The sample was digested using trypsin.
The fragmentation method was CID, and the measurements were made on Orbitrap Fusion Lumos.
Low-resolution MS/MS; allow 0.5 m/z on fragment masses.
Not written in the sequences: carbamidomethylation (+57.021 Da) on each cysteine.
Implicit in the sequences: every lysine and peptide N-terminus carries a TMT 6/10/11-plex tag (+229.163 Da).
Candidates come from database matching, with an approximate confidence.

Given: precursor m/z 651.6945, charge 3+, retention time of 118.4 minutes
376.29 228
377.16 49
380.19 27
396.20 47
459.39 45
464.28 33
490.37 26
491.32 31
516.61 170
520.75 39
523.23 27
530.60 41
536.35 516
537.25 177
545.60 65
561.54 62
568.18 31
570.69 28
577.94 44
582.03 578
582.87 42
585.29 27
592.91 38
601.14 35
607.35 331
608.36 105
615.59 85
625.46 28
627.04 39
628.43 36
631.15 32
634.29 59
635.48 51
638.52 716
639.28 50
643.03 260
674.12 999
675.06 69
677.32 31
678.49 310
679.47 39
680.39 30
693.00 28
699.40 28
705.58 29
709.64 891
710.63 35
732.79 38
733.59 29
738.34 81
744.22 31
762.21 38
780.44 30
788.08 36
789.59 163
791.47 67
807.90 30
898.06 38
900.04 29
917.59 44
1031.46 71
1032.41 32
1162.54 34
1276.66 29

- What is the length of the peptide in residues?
  Peptide length = 14 residues.

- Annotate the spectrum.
  y1 at 376.29 | y2 at 536.35 | y3 at 607.35 | y4 at 678.49 | y5 at 791.47 | b2 at 490.37 | b3 at 561.54 | b7 at 917.59 | b8 at 1031.46 | b8^2 at 516.61 | b9 at 1162.54 | b9^2 at 582.03 | b10^2 at 638.52 | b11^2 at 674.12 | b12^2 at 709.64 | b13^2 at 789.59 | y2 M+1 at 537.25 | y3 M+1 at 608.36 | y4 M+1 at 679.47 | b8 M+1 at 1032.41

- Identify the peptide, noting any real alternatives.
  FIAGADINMLAACK (prob. 99%)

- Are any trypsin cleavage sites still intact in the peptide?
  None present.

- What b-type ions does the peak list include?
  b2, b3, b7, b8, b9, b10, b11, b12 and b13.